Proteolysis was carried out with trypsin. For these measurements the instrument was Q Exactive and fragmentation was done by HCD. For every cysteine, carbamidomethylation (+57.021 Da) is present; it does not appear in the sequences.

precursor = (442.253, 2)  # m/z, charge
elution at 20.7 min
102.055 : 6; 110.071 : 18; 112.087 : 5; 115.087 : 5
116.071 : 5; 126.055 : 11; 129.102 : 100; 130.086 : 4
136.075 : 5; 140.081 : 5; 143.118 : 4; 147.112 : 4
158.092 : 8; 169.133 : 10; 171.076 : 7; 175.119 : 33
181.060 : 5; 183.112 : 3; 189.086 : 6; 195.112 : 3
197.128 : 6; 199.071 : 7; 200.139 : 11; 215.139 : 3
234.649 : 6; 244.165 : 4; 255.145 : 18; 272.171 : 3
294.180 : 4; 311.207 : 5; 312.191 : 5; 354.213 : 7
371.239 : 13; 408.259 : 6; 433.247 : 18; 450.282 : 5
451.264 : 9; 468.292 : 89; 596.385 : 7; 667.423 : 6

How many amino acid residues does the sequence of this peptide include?
It contains 8 residues.

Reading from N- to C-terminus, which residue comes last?
Arginine, written R.

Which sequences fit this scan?
1. ESAKPPVR, firm

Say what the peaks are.
a1 102.06
Imm-R-NH3 112.09
y1-NH3 158.09
internal PV-CO 169.13
y1 175.12
a2 189.09
internal PP 195.11
internal PV 197.13
b2-H2O 199.07
internal AK 200.14
y4++ 234.65
internal PPV 294.18
y3-NH3 354.21
y3 371.24
parent-H2O++ 433.25
y4-H2O 450.28
y4-NH3 451.26
y4 468.29
y5 596.39
y6 667.42